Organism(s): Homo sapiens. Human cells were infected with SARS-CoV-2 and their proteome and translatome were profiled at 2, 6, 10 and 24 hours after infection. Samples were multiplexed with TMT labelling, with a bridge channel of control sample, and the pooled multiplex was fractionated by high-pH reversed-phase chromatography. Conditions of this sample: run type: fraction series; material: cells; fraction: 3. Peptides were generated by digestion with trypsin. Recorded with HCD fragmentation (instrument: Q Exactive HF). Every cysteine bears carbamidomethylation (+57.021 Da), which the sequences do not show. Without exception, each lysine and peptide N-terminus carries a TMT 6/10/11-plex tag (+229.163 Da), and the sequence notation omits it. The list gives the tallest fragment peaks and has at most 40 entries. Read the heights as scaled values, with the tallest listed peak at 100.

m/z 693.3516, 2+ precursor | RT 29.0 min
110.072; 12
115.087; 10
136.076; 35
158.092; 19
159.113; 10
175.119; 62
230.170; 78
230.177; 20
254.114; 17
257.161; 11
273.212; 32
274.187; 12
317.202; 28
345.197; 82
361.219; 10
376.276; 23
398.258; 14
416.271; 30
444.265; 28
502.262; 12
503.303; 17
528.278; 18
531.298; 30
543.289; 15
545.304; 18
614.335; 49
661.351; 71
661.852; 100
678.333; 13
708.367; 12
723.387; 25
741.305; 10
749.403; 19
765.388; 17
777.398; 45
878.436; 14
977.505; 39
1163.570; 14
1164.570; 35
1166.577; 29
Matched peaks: 175.12 is y1, 274.19 is y2, 361.22 is y3, 545.30 is y5, 708.37 is y6, 345.20 is b1, 444.27 is b2, 531.30 is b3, 678.33 is b4, 158.09 is y1-NH3, 257.16 is y2-NH3, 528.28 is y5-NH3, 878.44 is y8-CH4SO, 977.51 is y9-CH4SO, 614.34 is b4-CH4SO, 777.40 is b5-CH4SO, 317.20 is a1, 416.27 is a2, 503.30 is a3, 661.35 is parent-CH4SO^2+, 136.08 is immonium Y, 230.17 is intact tag, 661.85 is parent-CH4SO^2+ isotope
ID: DVSM[Oxidation]YPSSVR
Confidence: confident, 99%
Formula: C56[13C]4H97N14[15N]O20S
Explained intensity: 72%
Bond coverage: 8 of 9
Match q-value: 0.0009